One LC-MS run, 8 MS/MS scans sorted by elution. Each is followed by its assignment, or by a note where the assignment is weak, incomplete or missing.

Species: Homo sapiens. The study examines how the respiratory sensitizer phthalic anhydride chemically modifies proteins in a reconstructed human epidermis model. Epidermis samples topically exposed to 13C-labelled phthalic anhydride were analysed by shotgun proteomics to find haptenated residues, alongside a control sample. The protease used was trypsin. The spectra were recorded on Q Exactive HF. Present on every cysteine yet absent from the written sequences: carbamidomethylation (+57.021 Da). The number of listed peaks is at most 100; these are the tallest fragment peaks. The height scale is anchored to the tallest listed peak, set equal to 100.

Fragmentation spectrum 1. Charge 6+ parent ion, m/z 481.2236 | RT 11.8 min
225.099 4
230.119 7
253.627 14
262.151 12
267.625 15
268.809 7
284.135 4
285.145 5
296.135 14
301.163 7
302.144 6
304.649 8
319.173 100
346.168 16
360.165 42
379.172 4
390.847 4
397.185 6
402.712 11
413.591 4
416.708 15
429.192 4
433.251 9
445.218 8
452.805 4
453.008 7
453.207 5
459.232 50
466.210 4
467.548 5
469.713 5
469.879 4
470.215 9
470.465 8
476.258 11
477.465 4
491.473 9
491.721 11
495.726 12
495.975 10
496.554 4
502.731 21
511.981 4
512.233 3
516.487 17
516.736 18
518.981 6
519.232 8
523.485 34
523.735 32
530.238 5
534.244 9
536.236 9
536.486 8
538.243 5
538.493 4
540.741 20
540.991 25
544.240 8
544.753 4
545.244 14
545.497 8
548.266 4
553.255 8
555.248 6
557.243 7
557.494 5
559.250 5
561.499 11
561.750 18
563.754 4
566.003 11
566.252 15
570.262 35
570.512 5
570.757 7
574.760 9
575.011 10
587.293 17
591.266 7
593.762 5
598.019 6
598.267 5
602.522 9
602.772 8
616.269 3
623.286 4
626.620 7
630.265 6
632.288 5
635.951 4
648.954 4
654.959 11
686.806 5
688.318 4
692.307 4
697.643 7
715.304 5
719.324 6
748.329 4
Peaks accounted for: 262.151 y2 +SR; 319.173 y3 +G; 296.135 b3 +HGT; 397.185 b4 +T; 534.244 b5 +H; 267.625 b5++; 591.266 b6 +G; 719.324 b7 +Q; 360.165 b7++; 416.708 b8++ +I; 445.218 b9++ +G; 502.731 b10++ +D; 553.255 b11++ +T; 632.288 b13++ +TG; 467.548 b14+++ +H; 496.554 b15+++ +S; 635.951 b19+++; 654.959 b20+++ +G; 697.643 b21+++ +Q; 301.163 y3-H2O; 302.144 y3-NH3; 587.293 y5-NH3; 379.172 b4-H2O; 623.286 b13-H2O++; 692.307 b14-NH3++
Best candidate: HGTTHGQIGDTTGHSHSGHGQSTQ[Deamidated]RGSR
Chance of being right: 40%
Other candidates: HGTTHGQIGDTTGHSHSGHGQ[Deamidated]STQRGSR (30%); HGTTHGQIGDTTGHSHSGHGQSTQRGSR at M+1 (20%)
A deamidated peptide is hard to tell from a heavier isotope of the unmodified one.

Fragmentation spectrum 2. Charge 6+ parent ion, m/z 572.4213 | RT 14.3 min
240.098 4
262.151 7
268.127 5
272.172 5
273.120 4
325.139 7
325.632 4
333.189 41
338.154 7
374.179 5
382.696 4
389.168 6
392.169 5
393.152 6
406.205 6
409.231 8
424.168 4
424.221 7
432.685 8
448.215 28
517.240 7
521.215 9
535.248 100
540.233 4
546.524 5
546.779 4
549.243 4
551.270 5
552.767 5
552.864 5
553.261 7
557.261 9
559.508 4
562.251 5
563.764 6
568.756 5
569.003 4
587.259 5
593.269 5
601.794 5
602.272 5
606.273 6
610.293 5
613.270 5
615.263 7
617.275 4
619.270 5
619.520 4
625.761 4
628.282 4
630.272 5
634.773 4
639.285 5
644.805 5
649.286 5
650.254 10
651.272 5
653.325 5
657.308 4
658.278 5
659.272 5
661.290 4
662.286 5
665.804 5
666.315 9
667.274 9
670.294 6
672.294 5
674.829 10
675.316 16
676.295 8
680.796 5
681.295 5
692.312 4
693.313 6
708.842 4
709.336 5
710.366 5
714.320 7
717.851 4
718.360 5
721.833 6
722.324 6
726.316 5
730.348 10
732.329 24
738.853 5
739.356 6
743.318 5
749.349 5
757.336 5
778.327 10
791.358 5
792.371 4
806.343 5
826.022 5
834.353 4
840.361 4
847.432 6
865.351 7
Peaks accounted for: 262.151 y2 +SR; 333.189 y3 +A; 448.215 y4 +D; 535.248 y5 +S; 268.127 y5++; 726.316 y21+++; 273.120 b3 +QGS; 667.274 b6 +HQE; 517.240 y5-H2O; 392.169 b4-H2O; 393.152 b4-NH3; 521.215 b5-NH3; 650.254 b6-NH3; 325.139 b6-H2O++; 325.632 b6-NH3++; 389.168 b7-H2O++; 865.351 b8-NH3; 432.685 b8-H2O++; 639.285 a6
Best candidate: QGSHQEQSVDRSGHSGSHHSHTTSQ[Deamidated]GRSDASR at M+1
Chance of being right: 30%
Other candidates: QGSHQEQSVDRSGHSGSHHSHTTSQGRSDASR at M+2 (30%); QGSHQEQ[Deamidated]SVDRSGHSGSHHSHTTSQGRSDASR at M+1 (15%); QGSHQ[Deamidated]EQSVDRSGHSGSHHSHTTSQGRSDASR at M+1 (10%); other (15%)
A deamidated peptide is hard to tell from a heavier isotope of the unmodified one.

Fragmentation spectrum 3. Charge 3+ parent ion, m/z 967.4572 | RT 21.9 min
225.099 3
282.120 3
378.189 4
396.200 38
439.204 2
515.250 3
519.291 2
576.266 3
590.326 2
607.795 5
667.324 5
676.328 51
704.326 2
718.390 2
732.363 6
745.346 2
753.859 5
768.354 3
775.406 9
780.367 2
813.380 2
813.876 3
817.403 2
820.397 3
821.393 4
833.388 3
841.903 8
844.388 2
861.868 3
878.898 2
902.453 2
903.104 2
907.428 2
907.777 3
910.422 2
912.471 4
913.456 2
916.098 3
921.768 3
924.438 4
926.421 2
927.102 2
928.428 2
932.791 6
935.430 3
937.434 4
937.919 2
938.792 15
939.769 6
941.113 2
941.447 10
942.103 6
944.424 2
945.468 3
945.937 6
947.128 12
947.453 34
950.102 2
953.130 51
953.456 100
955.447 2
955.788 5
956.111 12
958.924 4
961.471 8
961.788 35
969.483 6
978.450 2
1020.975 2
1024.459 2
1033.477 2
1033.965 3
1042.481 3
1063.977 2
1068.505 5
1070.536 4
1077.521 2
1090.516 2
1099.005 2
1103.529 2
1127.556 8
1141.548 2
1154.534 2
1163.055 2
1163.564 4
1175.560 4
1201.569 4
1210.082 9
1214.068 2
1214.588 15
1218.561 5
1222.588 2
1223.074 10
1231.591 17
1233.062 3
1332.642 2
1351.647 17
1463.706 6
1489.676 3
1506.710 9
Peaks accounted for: 519.291 y5; 590.326 y6 +A; 718.390 y7 +Q; 775.406 y8 +G; 912.471 y9 +H; 969.483 y10 +G; 1070.536 y11 +T; 1127.556 y12 +G; 1214.588 y13 +S; 607.795 y13++; 1351.647 y14 +H; 676.328 y14++; 1163.055 y23++; 1231.591 y24++ +H; 282.120 b3 +HGS; 704.326 b6 +RHQ[Deamidated]; 817.403 b7 +L; 945.468 b8 +Q; 1103.529 b10 +SA; 1218.561 b11 +D; 667.324 y14-H2O++; 1033.477 y21-NH3++; 1154.534 y23-NH3++; 1222.588 y24-H2O++; 1223.074 y24-NH3++; 928.428 b8-NH3; 1163.564 y23++ isotope
Best candidate: HGSRHQ[Deamidated]LQSADSSRHSGTGHGQASSAVR at M+1
Chance of being right: 85%
Other candidates: HGSRHQLQ[Deamidated]SADSSRHSGTGHGQASSAVR at M+1 (5%)

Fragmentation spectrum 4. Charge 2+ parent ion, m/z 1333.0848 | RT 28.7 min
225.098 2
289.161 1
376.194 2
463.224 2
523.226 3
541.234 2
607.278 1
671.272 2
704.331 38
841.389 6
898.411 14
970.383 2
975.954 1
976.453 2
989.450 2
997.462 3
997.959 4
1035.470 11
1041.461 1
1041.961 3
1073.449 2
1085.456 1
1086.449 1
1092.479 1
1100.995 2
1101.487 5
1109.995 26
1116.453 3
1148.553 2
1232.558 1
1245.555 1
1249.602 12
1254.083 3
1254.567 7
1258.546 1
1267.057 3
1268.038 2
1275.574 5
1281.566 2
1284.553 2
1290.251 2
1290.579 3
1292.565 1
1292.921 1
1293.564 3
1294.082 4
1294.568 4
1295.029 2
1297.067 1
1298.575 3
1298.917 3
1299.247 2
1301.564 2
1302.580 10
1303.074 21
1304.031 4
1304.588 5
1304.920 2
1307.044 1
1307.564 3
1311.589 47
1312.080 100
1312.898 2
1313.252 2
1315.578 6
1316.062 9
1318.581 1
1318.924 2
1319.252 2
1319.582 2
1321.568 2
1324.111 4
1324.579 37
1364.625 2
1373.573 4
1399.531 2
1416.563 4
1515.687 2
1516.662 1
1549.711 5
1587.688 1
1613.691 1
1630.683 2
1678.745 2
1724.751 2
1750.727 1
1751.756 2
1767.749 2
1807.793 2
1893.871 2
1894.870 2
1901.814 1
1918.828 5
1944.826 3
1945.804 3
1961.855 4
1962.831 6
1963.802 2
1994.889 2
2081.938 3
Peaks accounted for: 289.161 y3 +GGR; 376.194 y4 +S; 463.224 y5 +S; 607.278 y7 +GS; 704.331 y8 +P; 841.389 y9 +H; 898.411 y10 +G; 1035.470 y11 +H; 1148.553 y12 +I; 1249.602 y13 +T; 1364.625 y14 +D; 1549.711 y16 +GQ; 1678.745 y17 +E; 1994.889 y20 +TSQ; 997.959 y20++; 2081.938 y21 +S; 1041.461 y21++; 1109.995 y22++ +H; 1275.574 y25++ +SSR[Deamidated]; 671.272 b6; 1116.453 b10; 1416.563 b13 +GQD; 1630.683 b15 +TI; 1767.749 b16 +H; 1100.995 y22-H2O++; 1101.487 y22-NH3++; 1267.057 y25-NH3++; 970.383 b9-NH3; 1399.531 b13-NH3; 1750.727 b16-NH3; 1324.579 parent-NH3++; 1041.961 y21++ isotope
Best candidate: DSSR[Deamidated]HSTSQEGQDTIHGHPGSSSGGR
Chance of being right: 85%
Other candidates: other (15%)

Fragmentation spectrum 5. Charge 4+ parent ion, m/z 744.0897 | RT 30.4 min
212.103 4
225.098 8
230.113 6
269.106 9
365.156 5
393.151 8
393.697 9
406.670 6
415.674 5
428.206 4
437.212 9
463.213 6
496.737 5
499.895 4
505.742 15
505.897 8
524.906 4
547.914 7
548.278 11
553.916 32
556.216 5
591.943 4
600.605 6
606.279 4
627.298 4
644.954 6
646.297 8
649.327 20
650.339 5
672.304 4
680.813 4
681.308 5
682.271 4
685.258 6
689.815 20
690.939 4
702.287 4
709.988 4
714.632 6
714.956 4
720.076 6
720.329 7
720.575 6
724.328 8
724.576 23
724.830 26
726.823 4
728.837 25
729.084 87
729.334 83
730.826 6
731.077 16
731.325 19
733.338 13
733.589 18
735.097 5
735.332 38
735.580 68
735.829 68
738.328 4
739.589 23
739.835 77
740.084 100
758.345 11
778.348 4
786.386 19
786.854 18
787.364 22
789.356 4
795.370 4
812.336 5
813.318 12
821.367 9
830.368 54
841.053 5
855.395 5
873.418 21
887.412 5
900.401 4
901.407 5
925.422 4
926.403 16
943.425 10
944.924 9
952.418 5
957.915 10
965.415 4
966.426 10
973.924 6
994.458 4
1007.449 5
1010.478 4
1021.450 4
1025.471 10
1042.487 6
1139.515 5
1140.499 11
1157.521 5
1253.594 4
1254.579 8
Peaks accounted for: 548.278 y5; 649.327 y6 +T; 786.386 y7 +H; 393.697 y7++; 873.418 y8 +S; 437.212 y8++; 1010.478 y9 +H; 505.742 y9++; 646.297 y12++ +GSH; 689.815 y13++ +S; 758.345 y14++ +H; 505.897 y14+++; 786.854 y15++ +G; 524.906 y15+++; 830.368 y16++ +S; 553.916 y16+++; 606.279 y17+++ +R[Deamidated]; 966.426 y18++ +D; 855.395 y23+++; 702.287 b6; 415.674 b7++ +Q; 943.425 b8 +L; 1042.487 b9 +V; 1157.521 b10 +D; 428.206 y8-H2O++; 496.737 y9-H2O++; 680.813 y13-H2O++; 681.308 y13-NH3++; 778.348 y15-NH3++; 821.367 y16-H2O++; 900.401 y17-NH3++; 957.915 y18-NH3++; 1007.449 y19-NH3++; 393.151 b4-NH3; 556.216 b5-NH3; 685.258 b6-NH3; 812.336 b7-H2O; 813.318 b7-NH3; 406.670 b7-H2O++; 925.422 b8-H2O; 926.403 b8-NH3; 463.213 b8-H2O++; 1025.471 b9-NH3; 1139.515 b10-H2O; 1140.499 b10-NH3; 789.356 b14-H2O++; 973.924 b18-NH3++; 739.589 parent-H2O++++; 739.835 parent-NH3++++; 225.098 internal SH; 740.084 parent-NH3++++ isotope
Best candidate: QGSHYEQLVDR[Deamidated]SGHSGSHHSHTTSQGR
Chance of being right: 90%

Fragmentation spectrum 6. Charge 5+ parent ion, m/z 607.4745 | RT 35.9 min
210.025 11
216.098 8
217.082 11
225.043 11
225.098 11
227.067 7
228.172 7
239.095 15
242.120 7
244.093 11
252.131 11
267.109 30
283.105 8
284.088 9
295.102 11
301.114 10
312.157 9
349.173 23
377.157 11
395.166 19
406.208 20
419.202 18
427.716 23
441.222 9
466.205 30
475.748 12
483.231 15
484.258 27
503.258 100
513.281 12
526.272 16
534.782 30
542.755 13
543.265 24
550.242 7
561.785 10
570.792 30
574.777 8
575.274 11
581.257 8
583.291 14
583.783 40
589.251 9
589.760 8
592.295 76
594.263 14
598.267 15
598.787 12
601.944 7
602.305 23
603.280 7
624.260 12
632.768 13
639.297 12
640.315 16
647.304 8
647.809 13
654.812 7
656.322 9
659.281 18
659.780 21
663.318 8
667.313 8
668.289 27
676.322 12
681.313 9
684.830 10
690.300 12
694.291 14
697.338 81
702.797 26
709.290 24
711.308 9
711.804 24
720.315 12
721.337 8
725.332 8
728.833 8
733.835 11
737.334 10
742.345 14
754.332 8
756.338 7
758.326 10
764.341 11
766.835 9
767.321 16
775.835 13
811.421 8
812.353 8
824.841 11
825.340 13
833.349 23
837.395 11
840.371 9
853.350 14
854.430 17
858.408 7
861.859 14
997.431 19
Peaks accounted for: 406.208 y4; 503.258 y5 +P; 252.131 y5++; 640.315 y6 +H; 697.338 y7 +G; 349.173 y7++; 656.322 y12++; 684.830 y13++ +G; 742.345 y14++ +D; 267.109 b2 +HE; 395.166 b3 +Q; 466.205 b4 +A; 594.263 b5 +Q; 709.290 b6 +D; 711.308 b13++; 583.291 y11-NH3++; 647.809 y12-NH3++; 676.322 y13-NH3++; 733.835 y14-NH3++; 377.157 b3-H2O; 659.281 b12-NH3++; 702.797 b13-NH3++; 766.835 b14-NH3++; 301.114 internal QDG; 659.780 b12-NH3++ isotope; 711.804 b13++ isotope
Best candidate: HEQAQDSSRHSASQDGQ[Deamidated]DTIRGHPGSSR at M+1
Chance of being right: 50%
Other candidates: HEQAQ[Deamidated]DSSRHSASQDGQDTIRGHPGSSR at M+1 (25%); HEQAQDSSRHSASQ[Deamidated]DGQDTIRGHPGSSR at M+1 (10%)

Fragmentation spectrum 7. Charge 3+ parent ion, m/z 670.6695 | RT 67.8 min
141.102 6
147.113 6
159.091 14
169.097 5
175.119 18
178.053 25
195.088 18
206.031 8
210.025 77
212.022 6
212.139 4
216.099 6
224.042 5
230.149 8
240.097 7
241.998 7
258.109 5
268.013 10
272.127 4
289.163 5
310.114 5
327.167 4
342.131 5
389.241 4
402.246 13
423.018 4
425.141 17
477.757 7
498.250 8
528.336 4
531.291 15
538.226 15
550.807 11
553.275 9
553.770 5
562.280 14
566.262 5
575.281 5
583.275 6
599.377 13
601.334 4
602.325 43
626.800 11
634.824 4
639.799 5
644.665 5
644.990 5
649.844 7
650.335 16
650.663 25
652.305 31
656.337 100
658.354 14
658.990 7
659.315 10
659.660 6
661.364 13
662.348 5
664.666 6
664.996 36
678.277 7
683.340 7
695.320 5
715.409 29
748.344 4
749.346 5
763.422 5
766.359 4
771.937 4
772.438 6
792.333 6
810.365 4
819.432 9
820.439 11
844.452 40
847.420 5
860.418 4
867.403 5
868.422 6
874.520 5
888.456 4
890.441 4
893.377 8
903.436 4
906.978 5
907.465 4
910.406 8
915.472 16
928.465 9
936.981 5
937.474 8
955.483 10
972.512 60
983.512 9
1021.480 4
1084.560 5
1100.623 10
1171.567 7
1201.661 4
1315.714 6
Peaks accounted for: 175.119 y1 +R; 289.163 y2 +N; 402.246 y3 +I; 531.291 y4 +E; 602.325 y5 +A; 715.409 y6 +I; 844.452 y7 +E; 972.512 y8 +Q; 1100.623 y9 +K; 550.807 y9++; 1201.661 y10 +T; 601.334 y10++; 1315.714 y11 +N; 658.354 y11++; 936.981 y16++; 195.088 b2 +HG; 310.114 b3 +D; 425.141 b4 +D; 538.226 b5 +L; 695.320 b6 +R[Deamidated]; 910.406 b8 +NT; 955.483 y8-NH3; 477.757 y8-H2O++; 649.844 y11-NH3++; 928.465 y16-NH3++; 678.277 b6-NH3; 792.333 b7-NH3; 893.377 b8-NH3; 1021.480 b9-NH3; 639.799 b11-NH3++; 664.666 parent-H2O+++; 664.996 parent-NH3+++
Best candidate: HGDDLR[Deamidated]NTKQEIAEINR
Chance of being right: 90%

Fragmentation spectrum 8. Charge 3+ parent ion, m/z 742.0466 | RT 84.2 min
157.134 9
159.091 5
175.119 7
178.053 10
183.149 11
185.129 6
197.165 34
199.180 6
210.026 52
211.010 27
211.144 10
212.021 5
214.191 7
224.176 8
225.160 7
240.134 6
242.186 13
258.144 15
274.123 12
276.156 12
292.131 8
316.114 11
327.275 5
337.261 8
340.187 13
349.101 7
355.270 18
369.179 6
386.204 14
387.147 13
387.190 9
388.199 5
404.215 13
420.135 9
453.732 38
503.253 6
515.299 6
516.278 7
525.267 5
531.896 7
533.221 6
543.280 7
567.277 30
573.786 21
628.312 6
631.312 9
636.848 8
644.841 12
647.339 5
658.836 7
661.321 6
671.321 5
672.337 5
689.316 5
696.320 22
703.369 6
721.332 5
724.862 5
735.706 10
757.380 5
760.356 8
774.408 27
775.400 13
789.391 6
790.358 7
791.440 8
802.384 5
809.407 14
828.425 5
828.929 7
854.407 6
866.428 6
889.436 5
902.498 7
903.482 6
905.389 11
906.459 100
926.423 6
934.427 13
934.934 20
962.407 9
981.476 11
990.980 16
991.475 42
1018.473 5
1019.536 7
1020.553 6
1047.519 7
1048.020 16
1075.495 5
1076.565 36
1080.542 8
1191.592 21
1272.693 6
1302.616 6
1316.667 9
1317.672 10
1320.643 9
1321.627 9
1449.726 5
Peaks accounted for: 276.156 y2 +EK; 404.215 y3 +Q; 567.277 y4 +Y; 696.320 y5 +E; 809.407 y6 +L; 906.459 y7 +P; 453.732 y7++; 1019.536 y8 +L; 1076.565 y9 +G; 1191.592 y10 +N[Deamidated]; 1320.643 y11 +E; 724.862 y12++ +K; 854.407 y15++ +MGA; 934.427 y16++ +C; 990.980 y17++ +I; 1047.519 y18++ +I; 242.186 b2 +KI; 355.270 b3 +I; 515.299 b4 +C; 703.369 b6 +MG; 774.408 b7 +A; 902.498 b8 +K; 516.278 b9++ +E; 573.786 b10++ +N[Deamidated]; 1316.667 b12 +GL; 658.836 b12++; 828.425 b15++ +PLE; 258.144 y2-H2O; 386.204 y3-H2O; 387.190 y3-NH3; 889.436 y7-NH3; 1302.616 y11-H2O; 224.176 b2-H2O; 225.160 b2-NH3; 337.261 b3-H2O; 757.380 b7-NH3; 214.191 a2; 327.275 a3; 735.706 parent-NH3+++; 183.149 internal LP-CO; 211.144 internal LP; 274.123 internal IC; 292.131 internal YQ; 340.187 internal PLE; 349.101 internal CMG; 388.199 internal MGAK; 420.135 internal CMGA; 503.253 internal PLEY; 631.312 internal PLEYQ; 760.356 internal PLEYQE; 828.929 b15++ isotope; 934.934 y16++ isotope; 991.475 y17++ isotope; 1048.020 y18++ isotope; 1317.672 b12 isotope
Best candidate: KIICMGAKEN[Deamidated]GLPLEYQEK at M+2
Chance of being right: 90%